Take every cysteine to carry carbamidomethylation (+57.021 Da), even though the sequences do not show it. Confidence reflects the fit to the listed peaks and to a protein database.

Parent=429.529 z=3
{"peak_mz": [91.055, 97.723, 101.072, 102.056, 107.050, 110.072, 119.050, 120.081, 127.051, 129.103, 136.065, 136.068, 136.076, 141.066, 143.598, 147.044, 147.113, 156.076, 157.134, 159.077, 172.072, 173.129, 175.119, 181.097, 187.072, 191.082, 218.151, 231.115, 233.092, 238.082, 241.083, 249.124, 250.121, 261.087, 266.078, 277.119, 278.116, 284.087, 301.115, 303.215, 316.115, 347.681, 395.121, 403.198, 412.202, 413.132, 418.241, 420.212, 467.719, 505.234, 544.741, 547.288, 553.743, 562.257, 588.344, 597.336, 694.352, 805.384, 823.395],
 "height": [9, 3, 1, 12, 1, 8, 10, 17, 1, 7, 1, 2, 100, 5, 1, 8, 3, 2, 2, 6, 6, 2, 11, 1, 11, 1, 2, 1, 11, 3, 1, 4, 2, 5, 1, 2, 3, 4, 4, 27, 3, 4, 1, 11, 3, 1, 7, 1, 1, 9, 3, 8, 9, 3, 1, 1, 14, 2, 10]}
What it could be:
1. YNGEEFEDKR	0.99
Modified residues: none | Elemental formula: C55H79N15O21 | Calculated monoisotopic mass: 1285.5575 Da | Intensity explained: 75% | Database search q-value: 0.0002 | Protein match: glutathione transferase (NEMVEDRAFT_v1g184426, A7S183) | Organism: Nematostella vectensis | Measured neutral mass: 1285.565 Da | Order taken from the database: G3-E4
Peak labels:
immonium E: 102.056
immonium F: 120.081
immonium Y: 136.076
y2-NH3++: 143.598
int(GE-CO): 159.077
int(NG): 172.072
y1: 175.119
int(GE): 187.072
int(EF-CO): 249.124
a2: 250.121
b2-NH3: 261.087
int(EF): 277.119
b2: 278.116
int(NGE): 301.115
y2: 303.215
int(GEE): 316.115
y5++: 347.681
y6-H2O++: 403.198
y6++: 412.202
y3: 418.241
y7-H2O++: 467.719
y8++: 505.234
y4: 547.288
y9-NH3++: 553.743
y9++: 562.257
y5: 694.352
y6-H2O: 805.384
y6: 823.395

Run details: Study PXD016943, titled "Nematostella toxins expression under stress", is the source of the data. Sample source (organism): Nematostella vectensis. The study asks how abiotic stress affects venom (toxin) production in the sea anemone Nematostella vectensis from populations along a latitudinal cline. For proteomics, female polyps from a Massachusetts and a North Carolina population were exposed to a combined stress (heat, salinity, UV) or kept at control conditions, and their proteomes were compared by label-free quantification, with control and stress samples run in pairs and technical triplicates. Conditions of this sample: material: whole polyps (3 females pooled); strain: North Carolina population; treatment: control (20 °C, normal conditions). The peptides come from proteins digested with trypsin. MS instrument: Q Exactive | fragmentation: HCD.